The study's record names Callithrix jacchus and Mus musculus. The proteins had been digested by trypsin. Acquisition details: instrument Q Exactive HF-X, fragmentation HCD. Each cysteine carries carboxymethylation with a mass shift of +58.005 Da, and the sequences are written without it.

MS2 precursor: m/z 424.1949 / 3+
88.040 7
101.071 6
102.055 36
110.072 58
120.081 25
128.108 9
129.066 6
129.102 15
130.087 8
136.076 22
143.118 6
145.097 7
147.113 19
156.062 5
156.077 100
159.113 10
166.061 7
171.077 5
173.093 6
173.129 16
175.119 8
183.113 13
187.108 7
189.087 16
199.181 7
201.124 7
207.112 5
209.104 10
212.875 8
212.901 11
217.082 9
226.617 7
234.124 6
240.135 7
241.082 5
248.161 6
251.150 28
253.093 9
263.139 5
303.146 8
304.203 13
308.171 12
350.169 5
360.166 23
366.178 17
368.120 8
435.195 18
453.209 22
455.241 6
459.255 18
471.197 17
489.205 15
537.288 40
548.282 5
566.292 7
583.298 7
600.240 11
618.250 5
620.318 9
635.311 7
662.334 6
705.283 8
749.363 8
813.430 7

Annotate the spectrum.
156.077 y1 +H, 303.146 y2 +F, 360.166 y3 +G, 489.205 y4 +E, 618.250 y5 +E, 705.283 y6 +S, 251.150 b2 +LH, 366.178 b3 +D, 453.209 b4 +S, 566.292 b5 +I, 471.197 y4-H2O, 600.240 y5-H2O, 435.195 b4-H2O, 548.282 b5-H2O, 635.311 b6-H2O, 173.129 int(SI-CO), 183.113 int(SI-H2O), 189.087 int(SE-CO), 201.124 int(SI), 217.082 int(SE), 253.093 int(HD), 88.040 imm D, 102.055 imm E, 110.072 imm H, 120.081 imm F

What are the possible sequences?
LHDSISEEGFH
Assignment confidence: 99%
Other possibilities: none close

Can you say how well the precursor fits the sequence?
By calculation the m/z is 424.1948, which means an error of +0.2 ppm.

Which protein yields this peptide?
Calcium/calmodulin-dependent protein kinase type II subunit beta (Camk2b, P28652, Mus musculus), residues 76 to 86 (shared; other genes: 5).

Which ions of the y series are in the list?
y1, y2, y3, y4, y5 and y6.